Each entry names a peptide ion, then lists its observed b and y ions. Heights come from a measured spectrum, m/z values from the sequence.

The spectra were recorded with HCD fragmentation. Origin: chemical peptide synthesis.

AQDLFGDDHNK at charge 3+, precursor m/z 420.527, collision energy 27
BEGIN PEAKS
147.11 Th, 5 [y1]
199.61 Th, 3 [y3^2]
200.10 Th, 37 [b2]
257.12 Th, 10 [y4^2]
261.16 Th, 18 [y2]
314.64 Th, 4 [y5^2]
315.13 Th, 17 [b3]
343.15 Th, 20 [y6^2]
398.21 Th, 18 [y3]
416.68 Th, 78 [y7^2]
428.21 Th, 3 [b4]
473.22 Th, 14 [y8^2]
513.24 Th, 18 [y4]
530.74 Th, 29 [y9^2]
594.77 Th, 2 [y10^2]
628.27 Th, 14 [y5]
685.29 Th, 100 [y6]
832.36 Th, 65 [y7]
945.44 Th, 2 [y8]
1060.47 Th, 1 [y9]
END PEAKS

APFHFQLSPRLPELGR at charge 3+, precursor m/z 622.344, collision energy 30
BEGIN PEAKS
169.10 Th, 21 [b2]
175.12 Th, 6 [y1]
232.14 Th, 1 [y2]
286.16 Th, 2 [y5^2]
316.17 Th, 5 [b3]
342.71 Th, 1 [y6^2]
345.22 Th, 12 [y3]
364.68 Th, 1 [b6^2]
420.76 Th, 1 [y7^2]
421.22 Th, 1 [b7^2]
453.22 Th, 10 [b4]
464.74 Th, 1 [b8^2]
469.28 Th, 6 [y8^2]
474.27 Th, 1 [y4]
512.80 Th, 12 [y9^2]
569.34 Th, 13 [y10^2]
571.32 Th, 7 [y5]
591.31 Th, 2 [b10^2]
600.29 Th, 4 [b5]
633.37 Th, 40 [y11^2]
647.86 Th, 1 [b11^2]
684.40 Th, 3 [y6]
706.90 Th, 100 [y12^2]
728.35 Th, 2 [b6]
760.90 Th, 5 [b13^2]
775.43 Th, 69 [y13^2]
817.45 Th, 1 [b14^2]
841.44 Th, 2 [b7]
845.96 Th, 2 [b15^2]
848.97 Th, 58 [y14^2]
897.49 Th, 6 [y15^2]
928.47 Th, 1 [b8]
1024.59 Th, 1 [y9]
END PEAKS

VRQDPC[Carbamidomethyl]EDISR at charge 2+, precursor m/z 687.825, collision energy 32
BEGIN PEAKS
175.12 Th, 12 [y1]
256.18 Th, 6 [b2]
262.15 Th, 3 [y2]
375.24 Th, 36 [y3]
378.68 Th, 1 [b6^2]
384.24 Th, 3 [b3]
438.70 Th, 2 [y7^2]
490.26 Th, 6 [y4]
499.26 Th, 100 [b4]
500.71 Th, 3 [b8^2]
596.32 Th, 1 [b5]
600.77 Th, 1 [b10^2]
619.30 Th, 1 [y5]
638.29 Th, 1 [y10^2]
756.35 Th, 1 [b6]
779.34 Th, 1 [y6]
876.39 Th, 95 [y7]
885.39 Th, 5 [b7]
991.41 Th, 6 [y8]
1000.42 Th, 34 [b8]
1113.50 Th, 4 [b9]
1119.47 Th, 5 [y9]
1200.53 Th, 3 [b10]
END PEAKS

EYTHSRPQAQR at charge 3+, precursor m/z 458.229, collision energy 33
BEGIN PEAKS
175.12 Th, 11 [y1]
303.18 Th, 8 [y2]
378.22 Th, 16 [y6^2]
421.73 Th, 100 [y7^2]
490.26 Th, 59 [y8^2]
540.79 Th, 86 [y9^2]
599.33 Th, 14 [y5]
622.32 Th, 13 [y10^2]
END PEAKS

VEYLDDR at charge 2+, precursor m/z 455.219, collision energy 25
BEGIN PEAKS
175.12 Th, 6 [y1]
229.12 Th, 47 [b2]
259.63 Th, 1 [y4^2]
290.15 Th, 16 [y2]
341.16 Th, 5 [y5^2]
392.18 Th, 6 [b3]
405.17 Th, 14 [y3]
405.69 Th, 1 [y6^2]
505.27 Th, 1 [b4]
518.26 Th, 19 [y4]
620.29 Th, 1 [b5]
681.32 Th, 100 [y5]
735.32 Th, 1 [b6]
810.36 Th, 21 [y6]
END PEAKS

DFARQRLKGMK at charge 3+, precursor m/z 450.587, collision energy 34
BEGIN PEAKS
147.11 Th, 100 [y1]
263.10 Th, 7 [b2]
278.15 Th, 6 [y2]
335.17 Th, 5 [y3]
387.70 Th, 9 [b6^2]
444.25 Th, 17 [b7^2]
463.27 Th, 4 [y4]
508.29 Th, 13 [b8^2]
536.80 Th, 42 [b9^2]
544.33 Th, 5 [y9^2]
602.32 Th, 75 [b10^2]
END PEAKS

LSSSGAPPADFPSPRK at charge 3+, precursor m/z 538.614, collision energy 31
BEGIN PEAKS
147.11 Th, 2 [y1]
201.12 Th, 9 [b2]
292.68 Th, 4 [y5^2]
366.21 Th, 3 [y6^2]
400.27 Th, 2 [y3]
487.30 Th, 2 [y4]
503.25 Th, 1 [b6]
507.77 Th, 9 [y9^2]
556.30 Th, 100 [y10^2]
584.35 Th, 17 [y5]
591.82 Th, 2 [y11^2]
620.33 Th, 3 [y12^2]
663.84 Th, 4 [y13^2]
697.35 Th, 1 [b8]
707.36 Th, 5 [y14^2]
731.42 Th, 10 [y6]
750.88 Th, 3 [y15^2]
846.45 Th, 3 [y7]
917.48 Th, 2 [y8]
1014.54 Th, 13 [y9]
1111.59 Th, 16 [y10]
END PEAKS

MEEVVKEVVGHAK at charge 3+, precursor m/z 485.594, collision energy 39
BEGIN PEAKS
147.11 Th, 100 [y1]
218.15 Th, 50 [y2]
261.09 Th, 53 [b2]
355.21 Th, 45 [y3]
390.13 Th, 40 [b3]
412.23 Th, 88 [y4]
434.26 Th, 25 [y8^2]
489.20 Th, 11 [b4]
511.30 Th, 89 [y5]
522.28 Th, 24 [b9^2]
610.37 Th, 42 [y6]
739.41 Th, 93 [y7]
867.50 Th, 51 [y8]
966.57 Th, 19 [y9]
END PEAKS

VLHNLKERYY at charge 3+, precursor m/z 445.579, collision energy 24
BEGIN PEAKS
182.08 Th, 6 [y1]
213.16 Th, 8 [b2]
315.65 Th, 1 [y4^2]
345.14 Th, 1 [y2]
350.22 Th, 1 [b3]
353.22 Th, 1 [b6^2]
379.70 Th, 1 [y5^2]
417.75 Th, 1 [b7^2]
436.24 Th, 1 [y6^2]
464.26 Th, 1 [b4]
493.26 Th, 7 [y7^2]
495.80 Th, 1 [b8^2]
501.25 Th, 1 [y3]
561.79 Th, 100 [y8^2]
577.35 Th, 2 [b5]
618.33 Th, 46 [y9^2]
630.29 Th, 5 [y4]
758.38 Th, 2 [y5]
871.47 Th, 2 [y6]
985.51 Th, 3 [y7]
END PEAKS

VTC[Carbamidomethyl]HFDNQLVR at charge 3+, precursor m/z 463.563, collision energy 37
BEGIN PEAKS
175.12 Th, 65 [y1]
201.12 Th, 9 [b2]
274.19 Th, 48 [y2]
361.15 Th, 1 [b3]
387.27 Th, 51 [y3]
437.68 Th, 1 [b7^2]
498.21 Th, 5 [b4]
514.77 Th, 47 [y8^2]
515.33 Th, 16 [y4]
594.78 Th, 7 [y9^2]
629.37 Th, 57 [y5]
645.31 Th, 6 [y10^2]
744.40 Th, 57 [y6]
760.31 Th, 5 [b6]
891.47 Th, 100 [y7]
1002.41 Th, 1 [b8]
1028.53 Th, 30 [y8]
END PEAKS

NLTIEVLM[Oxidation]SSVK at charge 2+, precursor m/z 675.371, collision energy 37
BEGIN PEAKS
147.11 Th, 22 [y1]
228.13 Th, 100 [b2]
246.18 Th, 13 [y2]
329.18 Th, 39 [b3]
333.21 Th, 23 [y3]
420.25 Th, 46 [y4]
442.27 Th, 4 [b4]
567.28 Th, 33 [y5]
571.31 Th, 4 [b5]
670.38 Th, 1 [b6]
680.36 Th, 38 [y6]
779.43 Th, 31 [y7]
908.48 Th, 46 [y8]
1021.56 Th, 20 [y9]
1122.61 Th, 19 [y10]
END PEAKS

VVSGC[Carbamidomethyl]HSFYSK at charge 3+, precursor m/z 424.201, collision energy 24
BEGIN PEAKS
147.11 Th, 12 [y1]
199.14 Th, 11 [b2]
234.14 Th, 5 [y2]
384.69 Th, 2 [y6^2]
397.21 Th, 3 [y3]
464.70 Th, 2 [y7^2]
493.21 Th, 8 [y8^2]
536.73 Th, 100 [y9^2]
544.28 Th, 3 [y4]
586.26 Th, 26 [y10^2]
631.31 Th, 6 [y5]
768.37 Th, 5 [y6]
END PEAKS

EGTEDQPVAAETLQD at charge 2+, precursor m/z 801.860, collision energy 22
BEGIN PEAKS
262.10 Th, 100 [y2]
375.19 Th, 19 [y3]
417.16 Th, 6 [b4]
476.24 Th, 25 [y4]
532.19 Th, 9 [b5]
605.28 Th, 28 [y5]
660.25 Th, 43 [b6]
676.31 Th, 38 [y6]
747.35 Th, 39 [y7]
856.37 Th, 53 [b8]
927.41 Th, 45 [b9]
943.47 Th, 53 [y9]
998.44 Th, 32 [b10]
1127.49 Th, 33 [b11]
1228.53 Th, 18 [b12]
1341.62 Th, 26 [b13]
END PEAKS